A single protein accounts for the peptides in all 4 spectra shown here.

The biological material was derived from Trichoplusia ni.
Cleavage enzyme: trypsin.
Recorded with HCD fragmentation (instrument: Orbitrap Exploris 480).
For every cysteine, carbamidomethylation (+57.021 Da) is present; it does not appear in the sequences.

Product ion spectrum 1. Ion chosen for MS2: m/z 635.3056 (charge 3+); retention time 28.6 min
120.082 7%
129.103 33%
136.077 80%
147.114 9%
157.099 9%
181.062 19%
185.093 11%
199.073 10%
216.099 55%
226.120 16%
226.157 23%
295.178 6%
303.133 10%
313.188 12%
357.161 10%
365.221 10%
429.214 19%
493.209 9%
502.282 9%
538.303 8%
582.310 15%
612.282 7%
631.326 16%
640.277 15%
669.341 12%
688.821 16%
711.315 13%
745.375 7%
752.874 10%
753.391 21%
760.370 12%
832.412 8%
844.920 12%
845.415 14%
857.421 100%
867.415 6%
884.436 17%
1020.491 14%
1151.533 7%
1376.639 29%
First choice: SQSPKPQMYPEEHFAK - 0.99
Fragment matches:
120.082 7% immonium F
129.103 33% y1-H2O
136.077 80% immonium Y
147.114 9% y1
157.099 9% internal SP-CO
181.062 19% ?
185.093 11% internal SP
199.073 10% b2-NH3
216.099 55% b2
226.120 16% internal PQ
226.157 23% internal PK
295.178 6% internal SPK-H2O
303.133 10% b3
313.188 12% internal SPK
357.161 10% internal PQM
365.221 10% y3
429.214 19% y7 2+
493.209 9% internal PEEH
502.282 9% y4
538.303 8% ?
582.310 15% internal PKPQM
612.282 7% ?
631.326 16% y5
640.277 15% internal PEEHF
669.341 12% ?
688.821 16% y11 2+
711.315 13% internal PEEHFA
745.375 7% internal PKPQMY
752.874 10% y12 2+
753.391 21% b7
760.370 12% y6
832.412 8% ?
844.920 12% y14 2+
845.415 14% y14 2+ isotope
857.421 100% y7
867.415 6% b8-NH3
884.436 17% b8
1020.491 14% y8
1151.533 7% y9
1376.639 29% y11

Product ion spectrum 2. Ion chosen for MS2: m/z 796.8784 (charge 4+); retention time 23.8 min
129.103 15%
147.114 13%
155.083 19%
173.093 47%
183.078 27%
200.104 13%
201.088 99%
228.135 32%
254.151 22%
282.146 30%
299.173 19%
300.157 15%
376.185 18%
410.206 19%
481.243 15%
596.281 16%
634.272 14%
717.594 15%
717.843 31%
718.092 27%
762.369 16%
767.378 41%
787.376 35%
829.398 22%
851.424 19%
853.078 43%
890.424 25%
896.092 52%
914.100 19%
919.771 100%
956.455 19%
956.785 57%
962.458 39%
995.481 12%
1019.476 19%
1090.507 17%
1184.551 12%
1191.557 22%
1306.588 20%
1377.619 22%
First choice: EAVQAEAADTRPEDKPVADTAEQKEEGGDK - 0.99
Fragment matches:
129.103 15% y1-H2O
147.114 13% y1
155.083 19% ?
173.093 47% a2
183.078 27% b2-H2O
200.104 13% internal QA
201.088 99% b2
228.135 32% internal VQ
254.151 22% ?
282.146 30% b3-H2O
299.173 19% internal AVQ
300.157 15% b3
376.185 18% y4
410.206 19% b4-H2O
481.243 15% b5-H2O
596.281 16% y11 2+
634.272 14% y6
717.594 15% ?
717.843 31% ?
718.092 27% ?
762.369 16% y7
767.378 41% y21 3+
787.376 35% y15 2+
829.398 22% y23 3+
851.424 19% y16 2+
853.078 43% y24 3+
890.424 25% y8
896.092 52% y25 3+
914.100 19% ?
919.771 100% y26 3+
956.455 19% ?
956.785 57% ?
962.458 39% y27 3+
995.481 12% y28 3+
1019.476 19% y9
1090.507 17% y10
1184.551 12% ?
1191.557 22% y11
1306.588 20% y12
1377.619 22% y13

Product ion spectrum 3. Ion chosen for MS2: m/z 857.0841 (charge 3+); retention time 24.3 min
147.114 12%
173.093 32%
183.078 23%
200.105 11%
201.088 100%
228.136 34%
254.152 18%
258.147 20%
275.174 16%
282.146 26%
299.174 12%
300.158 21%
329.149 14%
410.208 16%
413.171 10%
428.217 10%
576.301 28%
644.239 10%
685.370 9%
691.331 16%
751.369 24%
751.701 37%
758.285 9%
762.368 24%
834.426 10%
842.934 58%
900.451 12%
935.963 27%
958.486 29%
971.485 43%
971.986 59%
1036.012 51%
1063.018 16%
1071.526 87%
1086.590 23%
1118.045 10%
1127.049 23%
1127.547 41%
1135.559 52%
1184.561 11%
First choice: EAVQAEAADTRPEDKPVADTAEQK - 0.99
Fragment matches:
147.114 12% y1
173.093 32% a2
183.078 23% b2-H2O
200.105 11% internal QA
201.088 100% b2
228.136 34% internal VQ
254.152 18% ?
258.147 20% y2-NH3
275.174 16% y2
282.146 26% b3-H2O
299.174 12% internal AVQ
300.158 21% b3
329.149 14% internal QAE
410.208 16% b4-H2O
413.171 10% ?
428.217 10% b4
576.301 28% y5
644.239 10% ?
685.370 9% ?
691.331 16% y6
751.369 24% ?
751.701 37% ?
758.285 9% ?
762.368 24% y7
834.426 10% y15-NH3 2+
842.934 58% y15 2+
900.451 12% y16 2+
935.963 27% y17 2+
958.486 29% y9
971.485 43% y18 2+
971.986 59% y18 2+ isotope
1036.012 51% y19 2+
1063.018 16% y20-NH3 2+
1071.526 87% y20 2+
1086.590 23% y10
1118.045 10% ?
1127.049 23% y21-NH3 2+
1127.547 41% y21-NH3 2+ isotope
1135.559 52% y21 2+
1184.561 11% ?

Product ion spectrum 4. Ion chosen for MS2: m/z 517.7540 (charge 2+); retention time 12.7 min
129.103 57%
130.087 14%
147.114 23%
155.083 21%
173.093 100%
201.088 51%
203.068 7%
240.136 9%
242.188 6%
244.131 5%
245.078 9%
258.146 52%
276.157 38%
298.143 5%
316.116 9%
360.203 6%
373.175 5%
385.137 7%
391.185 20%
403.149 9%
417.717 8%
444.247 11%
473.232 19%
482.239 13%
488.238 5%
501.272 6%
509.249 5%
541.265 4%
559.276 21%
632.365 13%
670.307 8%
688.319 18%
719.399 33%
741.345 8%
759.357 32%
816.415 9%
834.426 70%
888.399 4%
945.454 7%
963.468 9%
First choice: AEDSLKDEK - 0.99
Fragment matches:
129.103 57% y1-H2O
130.087 14% y1-NH3
147.114 23% y1
155.083 21% ?
173.093 100% a2
201.088 51% b2
203.068 7% internal DS
240.136 9% ?
242.188 6% internal LK
244.131 5% internal KD
245.078 9% internal ED
258.146 52% y2-H2O
276.157 38% y2
298.143 5% ?
316.116 9% b3
360.203 6% y6 2+
373.175 5% y3-H2O
385.137 7% b4-H2O
391.185 20% y3
403.149 9% b4
417.717 8% y7 2+
444.247 11% internal DSLK
473.232 19% y8-H2O 2+
482.239 13% y8 2+
488.238 5% ?
501.272 6% y4-H2O
509.249 5% prec-NH3 2+
541.265 4% ?
559.276 21% ?
632.365 13% y5
670.307 8% ?
688.319 18% ?
719.399 33% y6
741.345 8% b7-H2O
759.357 32% b7
816.415 9% y7-H2O
834.426 70% y7
888.399 4% b8
945.454 7% y8-H2O
963.468 9% y8

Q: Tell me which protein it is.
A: BAG domain-containing protein Samui isoform X1 (LOC113494748, A0A7E5VL35).

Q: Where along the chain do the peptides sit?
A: SQSPKPQMYPEEHFAK (312-327), EAVQAEAADTRPEDKPVADTAEQK (564-587), EAVQAEAADTRPEDKPVADTAEQKEEGGDK (564-593), AEDSLKDEK (625-633).

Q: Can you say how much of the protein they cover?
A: Sequence coverage is 8% (55 of 661 residues).